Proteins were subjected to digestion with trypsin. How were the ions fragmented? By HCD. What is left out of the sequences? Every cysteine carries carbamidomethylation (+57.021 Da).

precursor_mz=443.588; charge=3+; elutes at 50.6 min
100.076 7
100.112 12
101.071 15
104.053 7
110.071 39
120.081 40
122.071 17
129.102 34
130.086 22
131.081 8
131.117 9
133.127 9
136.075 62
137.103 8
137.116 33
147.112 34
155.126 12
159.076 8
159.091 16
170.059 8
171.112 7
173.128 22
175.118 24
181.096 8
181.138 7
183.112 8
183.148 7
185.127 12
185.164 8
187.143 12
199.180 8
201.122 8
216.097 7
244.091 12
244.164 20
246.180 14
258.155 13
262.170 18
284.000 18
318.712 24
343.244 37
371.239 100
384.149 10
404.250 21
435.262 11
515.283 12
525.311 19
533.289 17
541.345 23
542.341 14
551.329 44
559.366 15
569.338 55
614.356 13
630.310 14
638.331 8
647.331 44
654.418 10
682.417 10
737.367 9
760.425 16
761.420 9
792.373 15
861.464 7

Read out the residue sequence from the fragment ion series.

Precursor m/z = 443.588, charge = 3+, neutral mass = 1327.742 Da.

y ions in order from the C-terminus, measured from water plus a proton (19.018):
y1 147.112: +128.094 = K
y2 246.180: +99.068 = V
y4 404.250: +158.070 = a gap (could be A + S, or G + T, in either order)
y5 533.289: +129.039 = E
y6 647.331: +114.042 = N
y8 861.464: +214.133 = a gap (could be L/I + T, in either order)
Remaining mass between the last y ion and MH+: 467.29 = an unassigned stretch

Start at 1.007 (a proton) and follow the b series from the N-terminus:
b2 258.155: +257.148 = a gap (could be E + K, or R + T, in either order)
b3 371.239: +113.084 = L/I
b5 569.338: +198.099 = a gap (could be P + T, in either order)
b6 682.417: +113.079 = L/I

Between the cleavages of b 371.239 and y 861.464, by the precursor mass: 97.05 = P
Between the cleavages of b 569.338 and y 861.464, by the precursor mass: 101.05 = T

So far the sequence reads [gap 257.148]LPTLNE[gap 158.070]VK, with masses in place of the unread parts. Each L may be isoleucine.

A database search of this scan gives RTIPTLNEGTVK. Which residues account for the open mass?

RT accounts for the 257.148 gap (calc. 257.149).
GT accounts for the 158.070 gap (calc. 158.069).
The whole peptide comes to 1327.746 Da, against 1327.742 measured.

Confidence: 0.99
Fragment matches:
* 371.239 = b3
* 569.338 = b5
* 647.331 = y6
* 551.329 = b5-H2O
* 343.244 = a3
* 129.102 = y1-H2O
* 147.112 = y1
* 541.345 = a5
* 130.086 = y1-NH3
* 404.250 = y4
* 533.289 = y5
* 246.180 = y2
* 630.310 = y6-NH3
* 258.155 = b2
* 515.283 = y5-H2O
* 682.417 = b6
* 861.464 = y8